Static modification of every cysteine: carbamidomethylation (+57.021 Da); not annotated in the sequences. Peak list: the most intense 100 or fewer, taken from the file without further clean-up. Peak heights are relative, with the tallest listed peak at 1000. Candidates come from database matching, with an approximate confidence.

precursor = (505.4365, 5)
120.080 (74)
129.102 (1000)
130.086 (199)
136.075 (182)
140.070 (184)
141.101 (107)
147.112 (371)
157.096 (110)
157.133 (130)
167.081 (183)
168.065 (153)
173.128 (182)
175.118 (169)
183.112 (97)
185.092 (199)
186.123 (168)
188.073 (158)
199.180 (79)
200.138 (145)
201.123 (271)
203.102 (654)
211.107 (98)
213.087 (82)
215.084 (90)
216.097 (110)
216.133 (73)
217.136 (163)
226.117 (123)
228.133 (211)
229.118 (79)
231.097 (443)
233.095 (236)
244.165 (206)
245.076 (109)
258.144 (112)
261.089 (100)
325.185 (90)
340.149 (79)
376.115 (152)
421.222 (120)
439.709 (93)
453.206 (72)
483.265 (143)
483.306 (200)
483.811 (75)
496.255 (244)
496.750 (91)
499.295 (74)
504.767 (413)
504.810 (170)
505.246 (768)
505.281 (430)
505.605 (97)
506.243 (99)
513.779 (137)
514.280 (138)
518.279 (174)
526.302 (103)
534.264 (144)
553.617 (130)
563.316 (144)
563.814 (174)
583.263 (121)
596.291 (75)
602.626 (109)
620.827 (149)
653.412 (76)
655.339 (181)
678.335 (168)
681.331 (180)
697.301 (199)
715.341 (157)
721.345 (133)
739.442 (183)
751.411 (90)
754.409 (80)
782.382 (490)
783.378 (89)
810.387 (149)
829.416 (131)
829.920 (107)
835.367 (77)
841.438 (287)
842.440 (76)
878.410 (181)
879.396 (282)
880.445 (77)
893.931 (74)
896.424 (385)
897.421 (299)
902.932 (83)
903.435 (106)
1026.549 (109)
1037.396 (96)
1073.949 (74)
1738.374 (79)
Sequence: TEMEDLM(+15.99)SSKDDVGKSVHELEK, high; alternatively TEM(+15.99)EDLMSSKDDVGKSVHELEK, very low
Modified residues: oxidation on M7; Elemental formula: C103H171N27O42S2; Protein match: Myosin-9 (MYH9, P35579); Order not fixed by the main ion series: T1-E2, E4-L6, S8-K10, G14-K15, E19-E21
Ion assignments (top candidate):
  129.102 y1-H2O
  130.086 y1-NH3
  147.112 y1
  203.102 a2
  213.087 b2-H2O
  231.097 b2
  258.144 y2-H2O
  376.115 MED internal
  421.222 y7^2
  453.206 SVHE internal
  513.779 y9^2
  514.280 y9^2 M+1
  518.279 y4
  563.316 y10^2
  563.814 y10^2 M+1
  620.827 y11^2
  655.339 y5
  678.335 y12^2
  721.345 y19^3
  754.409 y6
  829.416 y15^2
  829.920 y15^2 M+1
  841.438 y7
  842.440 y7 M+1
  893.931 y16-H2O^2
  902.932 y16^2
  903.435 y16^2 M+1
  1026.549 y9

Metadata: Organism: Homo sapiens. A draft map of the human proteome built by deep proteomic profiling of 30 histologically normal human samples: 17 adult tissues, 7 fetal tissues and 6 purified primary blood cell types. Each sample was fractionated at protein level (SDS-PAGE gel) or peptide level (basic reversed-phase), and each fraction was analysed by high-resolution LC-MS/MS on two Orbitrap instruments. Recorded for this sample: clinical group: histologically normal; time: fetal; material: testis; extract: basic reversed-phase peptide fractionation; method: basic reversed-phase fractionation, LTQ Orbitrap Elite; fraction: 28. Digested with trypsin. Frag. method: HCD.